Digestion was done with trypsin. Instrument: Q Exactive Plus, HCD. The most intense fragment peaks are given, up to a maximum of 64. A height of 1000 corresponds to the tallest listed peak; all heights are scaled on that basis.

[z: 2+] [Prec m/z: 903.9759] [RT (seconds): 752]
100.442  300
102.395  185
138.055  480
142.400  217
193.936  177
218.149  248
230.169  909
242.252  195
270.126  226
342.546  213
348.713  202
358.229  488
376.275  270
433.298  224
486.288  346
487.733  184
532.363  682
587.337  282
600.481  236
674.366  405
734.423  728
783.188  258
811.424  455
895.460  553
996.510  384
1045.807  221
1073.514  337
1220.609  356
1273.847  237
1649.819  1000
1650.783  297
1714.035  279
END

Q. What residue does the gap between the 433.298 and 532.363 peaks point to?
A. gap=99.065; residue=valine (V); residue mass=99.068

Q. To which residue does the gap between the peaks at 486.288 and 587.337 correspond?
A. The distance between the peaks is 101.049, which fits the residue mass of threonine (T), 101.048.

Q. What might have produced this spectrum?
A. (tmt)-QQTSHFDSDVGK(tmt)
P(correct): 99%
Other possibilities: -

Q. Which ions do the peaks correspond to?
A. 230.17 = intact tag | 358.23 = b(1) | 376.28 = y(1) | 433.30 = y(2) | 486.29 = b(2) | 532.36 = y(3) | 587.34 = b(3) | 674.37 = b(4) | 734.42 = y(5) | 811.42 = b(5) | 895.46 = precursor-NH3²⁺ | 996.51 = y(7) | 1073.51 = b(7) | 1220.61 = y(9)